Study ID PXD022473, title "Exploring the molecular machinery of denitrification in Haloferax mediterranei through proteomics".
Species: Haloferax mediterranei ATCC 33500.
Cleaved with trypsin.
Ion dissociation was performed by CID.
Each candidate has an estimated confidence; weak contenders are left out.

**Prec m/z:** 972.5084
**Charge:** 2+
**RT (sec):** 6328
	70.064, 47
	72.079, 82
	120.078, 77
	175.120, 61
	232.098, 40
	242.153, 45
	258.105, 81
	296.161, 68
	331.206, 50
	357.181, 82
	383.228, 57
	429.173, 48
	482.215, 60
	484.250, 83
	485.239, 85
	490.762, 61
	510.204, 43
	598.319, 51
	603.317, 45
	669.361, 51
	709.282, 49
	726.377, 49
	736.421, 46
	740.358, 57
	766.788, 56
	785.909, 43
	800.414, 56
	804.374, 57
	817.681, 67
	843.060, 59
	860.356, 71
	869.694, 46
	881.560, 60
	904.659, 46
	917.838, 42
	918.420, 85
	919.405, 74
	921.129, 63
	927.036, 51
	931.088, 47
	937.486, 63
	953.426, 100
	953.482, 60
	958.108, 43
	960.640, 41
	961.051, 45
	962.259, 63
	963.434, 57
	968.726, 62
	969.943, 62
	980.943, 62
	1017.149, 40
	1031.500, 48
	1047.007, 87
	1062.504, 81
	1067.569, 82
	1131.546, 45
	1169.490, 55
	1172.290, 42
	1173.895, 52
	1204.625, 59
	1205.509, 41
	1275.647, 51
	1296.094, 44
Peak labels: 485.239 = b4+ | 357.181 = b3+ | 72.079 = imm V | 1067.569 = y9+ | 258.105 = b2+ | 120.078 = imm F | 175.120 = y1+ | 1204.625 = y10+ | 669.361 = b6+ | 1275.647 = y11+ | 598.319 = b5+ | 331.206 = y3+ | 785.909 = y14-NH3++
Ranking: {"(+43.01)-DVVQLAAHNAFQYIGVR": "85%"}
Modifications: carbamylation on the N-terminus
Formula: C87H134N26O25
Theoretical neutral mass: 1943.0013 Da
Error: +0.5 ppm
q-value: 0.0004
Protein: Adhesin (znuA, I3R775)
Species: Haloferax mediterranei
Measured neutral mass: 1943.002 Da
Residues whose order the peaks leave open: D1-V2, N9-I14, G15-V16